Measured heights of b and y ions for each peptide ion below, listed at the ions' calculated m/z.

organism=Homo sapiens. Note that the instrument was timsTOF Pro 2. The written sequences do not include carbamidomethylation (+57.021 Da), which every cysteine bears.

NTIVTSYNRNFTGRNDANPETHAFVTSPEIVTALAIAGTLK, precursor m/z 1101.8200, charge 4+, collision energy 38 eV
418.266|42%[y4+] 489.303|35%[y5+] 698.924|100%[y14++]
786.508|28%[y8+] 857.545|50%[y9+] 958.593|17%[y10+]
1057.662|25%[y11+] 1070.604|44%[y21++] 1183.560|52%[b21++]
1396.841|29%[y14+] 1584.921|14%[y16+]

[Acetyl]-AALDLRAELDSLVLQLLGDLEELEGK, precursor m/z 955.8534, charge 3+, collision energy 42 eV
446.261|32%[y4+] 575.304|13%[y5+] 608.327|70%[y11++]
655.851|47%[b12++] 704.346|32%[y6+] 705.385|74%[b13++]
761.927|100%[b14++] 932.457|43%[y8+] 939.041|62%[b17++]
989.479|39%[y9+] 995.552|20%[b9+] 1102.563|70%[y10+]
1110.579|34%[b10+] 1197.611|21%[b11+] 1215.647|26%[y11+]
1284.692|25%[y23++] 1310.695|27%[b12+] 1456.789|36%[y13+]
1522.848|37%[b14+]

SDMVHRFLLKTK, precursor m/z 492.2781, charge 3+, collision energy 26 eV
248.160|47%[y2+] 334.107|50%[b3+] 433.175|68%[b4+]
453.300|75%[y7++] 489.340|77%[y4+] 493.747|52%[b8++]
521.830|63%[y8++] 571.364|67%[y9++] 602.424|25%[y5+]
614.337|52%[b10++] 636.884|100%[y10++] 664.861|38%[b11++]
694.398|55%[y11++] 1042.652|24%[y8+]

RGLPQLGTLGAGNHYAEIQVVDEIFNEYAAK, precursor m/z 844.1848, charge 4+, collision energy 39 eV
276.666|23%[b5++] 289.187|18%[y3+] 333.208|38%[b6++]
412.243|22%[b8++] 421.706|22%[y7++] 424.267|15%[b4+]
452.250|24%[y4+] 468.785|23%[b9++] 478.248|25%[y8++]
497.296|30%[b10++] 532.814|16%[b11++] 552.325|13%[b5+]
561.325|22%[b12++] 581.293|19%[y5+] 600.283|14%[y10++]
649.817|24%[y11++] 665.409|11%[b6+] 686.876|15%[b14++]
695.336|49%[y6+] 699.351|18%[y12++] 722.431|13%[b7+]
763.380|9%[y13++] 768.408|8%[b15++] 803.926|32%[b16++]
823.478|22%[b8+] 842.404|94%[y7+] 868.447|59%[b17++]
924.989|22%[b18++] 936.562|18%[b9+] 955.488|9%[y8+]
989.019|100%[b19++] 993.584|12%[b10+] 1038.553|45%[b20++]
1084.531|12%[y9+] 1088.087|26%[b21++] 1121.643|8%[b12+]
1145.601|34%[b22++] 1155.556|1%[y20++] 1191.074|10%[y21++]
1199.558|51%[y10+] 1210.122|37%[b23++] 1219.585|15%[y22++]
1235.686|12%[b13+] 1266.664|16%[b24++] 1276.127|19%[y23++]
1298.626|17%[y11+] 1340.198|13%[b25++] 1372.744|15%[b14+]
1397.695|6%[y12+] 1525.753|7%[y13+] 1578.791|11%[b29++]

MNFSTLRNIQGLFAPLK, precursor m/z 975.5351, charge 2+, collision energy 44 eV
260.197|17%[y2+] 357.250|100%[y3+] 393.159|34%[b3+]
428.287|29%[y4+] 575.355|52%[y5+] 745.461|25%[y7+]
850.424|34%[b7+] 873.519|12%[y8+] 964.467|28%[b8+]
986.603|28%[y9+] 1077.551|34%[b9+] 1100.646|12%[y10+]
1205.609|37%[b10+] 1256.747|12%[y11+] 1262.631|4%[b11+]
1375.715|16%[b12+] 1522.783|11%[b13+] 1593.821|24%[b14+]

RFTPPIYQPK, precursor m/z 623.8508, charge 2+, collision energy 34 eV
244.166|100%[y2+] 405.224|54%[b3+] 502.277|36%[b4+]
535.287|56%[y4+] 712.414|46%[b6+] 745.424|51%[y6+]
842.477|24%[y7+] 875.477|34%[b7+] 1003.536|43%[b8+]

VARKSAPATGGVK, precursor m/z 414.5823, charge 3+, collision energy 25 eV
315.184|87%[y7++] 461.272|41%[y5+] 470.272|54%[b10++]
498.783|100%[b11++] 532.309|26%[y6+] 548.317|41%[b12++]
613.378|32%[b6+] 629.362|34%[y7+] 781.468|56%[b8+]
787.431|31%[y9+] 996.559|39%[b11+]

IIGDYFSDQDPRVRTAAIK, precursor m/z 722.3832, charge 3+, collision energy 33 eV
227.175|68%[b2+] 506.325|99%[y9++] 562.287|36%[b5+]
627.867|80%[y11++] 883.963|100%[y15++] 941.476|54%[y16++]
969.987|62%[y17++] 1011.642|36%[y9+] 1026.529|36%[y18++]
1154.500|39%[b10+]

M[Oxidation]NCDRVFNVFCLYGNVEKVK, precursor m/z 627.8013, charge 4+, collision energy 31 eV
358.719|93%[y6++] 374.276|98%[y3+] 387.229|91%[y7++]
422.116|41%[b3+] 468.761|100%[y8++] 470.194|84%[b7++]
503.319|96%[y4+] 525.303|46%[y9++] 527.216|88%[b8++]
576.750|79%[b9++] 602.387|52%[y5+] 605.318|84%[y10++]
650.284|70%[b10++] 678.853|69%[y11++] 716.430|35%[y6+]
730.299|84%[b11++] 773.452|79%[y7+] 785.408|48%[y13++]
786.841|67%[b12++] 792.313|69%[b6+] 858.943|54%[y14++]
936.515|90%[y8+] 939.381|64%[b7+] 1003.440|5%[b16++]
1049.599|37%[y9+] 1053.424|59%[b8+] 1152.492|35%[b9+]
1209.630|50%[y10+] 1299.561|43%[b10+] 1356.698|27%[y11+]